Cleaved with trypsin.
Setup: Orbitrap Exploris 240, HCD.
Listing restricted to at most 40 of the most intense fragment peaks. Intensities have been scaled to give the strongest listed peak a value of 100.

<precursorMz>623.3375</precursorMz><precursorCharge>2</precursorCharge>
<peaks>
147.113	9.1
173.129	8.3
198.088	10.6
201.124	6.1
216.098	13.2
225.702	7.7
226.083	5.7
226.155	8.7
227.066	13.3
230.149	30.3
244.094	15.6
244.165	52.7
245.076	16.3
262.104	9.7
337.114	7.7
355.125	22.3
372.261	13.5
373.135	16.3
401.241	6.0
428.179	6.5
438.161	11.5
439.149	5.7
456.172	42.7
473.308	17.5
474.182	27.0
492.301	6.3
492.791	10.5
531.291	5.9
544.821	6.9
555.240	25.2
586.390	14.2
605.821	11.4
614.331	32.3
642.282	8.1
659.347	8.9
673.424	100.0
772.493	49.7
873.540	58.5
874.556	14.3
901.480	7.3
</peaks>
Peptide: (+27.99)-ESQTVSITKPK
Match confidence: fairly high, 90%
Modified residues: formylation on the N-terminus | Calculated monoisotopic mass: 1244.6612 Da | Error: -0.6 ppm | Backbone bonds with an ion: 10 of 10 | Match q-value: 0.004 | Precursor neutral mass: 1244.660 Da
Ions assigned:
147.113,y1
173.129,TV-CO internal
198.088,SQ-H2O internal
201.124,TV internal
216.098,SQ internal
226.155,y2-H2O
227.066,b2-H2O
230.149,TK internal
244.165,y2
245.076,b2
355.125,b3-H2O
372.261,y3
373.135,b3
401.241,TVSI internal
456.172,b4-H2O
473.308,y4
474.182,b4
492.301,y9-H2O 2+
492.791,y9-NH3 2+
544.821,y10 2+
555.240,b5-H2O
586.390,y5
614.331,prec-H2O 2+
673.424,y6
772.493,y7
873.540,y8